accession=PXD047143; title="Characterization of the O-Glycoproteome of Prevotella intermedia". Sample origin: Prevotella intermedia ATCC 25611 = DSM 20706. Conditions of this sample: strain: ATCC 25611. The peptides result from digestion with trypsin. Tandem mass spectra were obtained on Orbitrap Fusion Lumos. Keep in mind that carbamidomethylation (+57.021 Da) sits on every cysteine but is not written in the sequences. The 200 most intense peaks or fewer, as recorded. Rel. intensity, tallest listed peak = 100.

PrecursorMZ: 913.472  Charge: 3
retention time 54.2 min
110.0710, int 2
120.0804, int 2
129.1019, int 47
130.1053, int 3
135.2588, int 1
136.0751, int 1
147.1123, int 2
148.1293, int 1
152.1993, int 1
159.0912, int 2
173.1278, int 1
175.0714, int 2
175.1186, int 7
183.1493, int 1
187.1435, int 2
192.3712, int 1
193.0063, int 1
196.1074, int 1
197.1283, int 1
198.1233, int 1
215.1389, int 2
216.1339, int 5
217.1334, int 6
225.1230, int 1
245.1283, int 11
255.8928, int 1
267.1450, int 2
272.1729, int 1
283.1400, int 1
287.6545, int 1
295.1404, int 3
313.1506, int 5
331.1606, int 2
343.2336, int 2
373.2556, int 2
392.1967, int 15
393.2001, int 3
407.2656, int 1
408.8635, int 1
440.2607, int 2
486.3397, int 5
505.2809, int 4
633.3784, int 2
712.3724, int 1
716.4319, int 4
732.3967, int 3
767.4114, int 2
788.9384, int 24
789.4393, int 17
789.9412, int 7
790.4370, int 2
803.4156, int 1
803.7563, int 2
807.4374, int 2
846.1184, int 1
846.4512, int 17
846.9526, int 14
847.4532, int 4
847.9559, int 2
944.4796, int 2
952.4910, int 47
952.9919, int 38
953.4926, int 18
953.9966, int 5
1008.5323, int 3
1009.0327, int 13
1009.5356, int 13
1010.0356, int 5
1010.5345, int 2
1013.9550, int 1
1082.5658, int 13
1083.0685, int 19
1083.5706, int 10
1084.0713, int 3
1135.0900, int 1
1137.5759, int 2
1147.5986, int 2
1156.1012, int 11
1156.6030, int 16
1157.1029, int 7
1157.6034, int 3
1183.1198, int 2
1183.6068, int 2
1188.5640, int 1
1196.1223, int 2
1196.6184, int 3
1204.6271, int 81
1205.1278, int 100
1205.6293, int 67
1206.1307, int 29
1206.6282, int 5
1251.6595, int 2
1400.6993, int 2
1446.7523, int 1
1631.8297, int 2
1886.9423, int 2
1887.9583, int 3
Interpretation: DSKPFFIPDDLGRIEYETELVVR
Match probability: 99%
Competing matches: n/a
Modifications: none; Molecular formula: C125H192N30O39; Calculated monoisotopic mass: 2737.3963 Da; Share of listed intensity explained: 86%; Bond coverage: 15 of 22; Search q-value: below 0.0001; Measured neutral mass: 2737.394 Da; Residues the ladder does not order: D1-S2, P8-D9, G12-I14, Y16-E17, T18-E19
Peak labels:
- 175.12: y1
- 373.26: y3
- 486.34: y4
- 716.43: y6
- 1008.53: y8
- 1137.58: y9
- 732.40: y12(2+)
- 788.94: y13(2+)
- 846.45: y14(2+)
- 952.49: y16(2+)
- 1009.03: y17(2+)
- 1082.57: y18(2+)
- 1156.10: y19(2+)
- 1204.63: y20(2+)
- 803.42: y20(3+)
- 846.12: y21(3+)
- 331.16: b3
- 1446.75: y12-NH3
- 1886.94: y16-NH3
- 1196.12: y20-NH3(2+)
- 313.15: b3-H2O
- 175.07: a2
- 198.12: int SK-H2O
- 216.13: int SK
- 217.13: int PF-CO
- 245.13: int PF
- 392.20: int PFF
- 505.28: int PFFI
- 120.08: immonium F
- 136.08: immonium Y
- 393.20: int PFF isotope
- 789.44: y13(2+) isotope
- 789.94: y13(2+) 2nd isotope
- 790.44: y13(2+) 3rd isotope
- 803.76: y20(3+) isotope
- 846.95: y14(2+) isotope
- 847.45: y14(2+) 2nd isotope
- 847.96: y14(2+) 3rd isotope
- 952.99: y16(2+) isotope
- 953.49: y16(2+) 2nd isotope
- 954.00: y16(2+) 3rd isotope
- 1009.54: y17(2+) isotope
- 1010.04: y17(2+) 2nd isotope
- 1010.53: y17(2+) 3rd isotope
- 1083.07: y18(2+) isotope
- 1083.57: y18(2+) 2nd isotope
- 1084.07: y18(2+) 3rd isotope
- 1156.60: y19(2+) isotope
- 1157.10: y19(2+) 2nd isotope
- 1157.60: y19(2+) 3rd isotope
- 1196.62: y20-NH3(2+) isotope
- 1205.13: y20(2+) isotope
- 1205.63: y20(2+) 2nd isotope
- 1206.13: y20(2+) 3rd isotope
- 1887.96: y16-NH3 isotope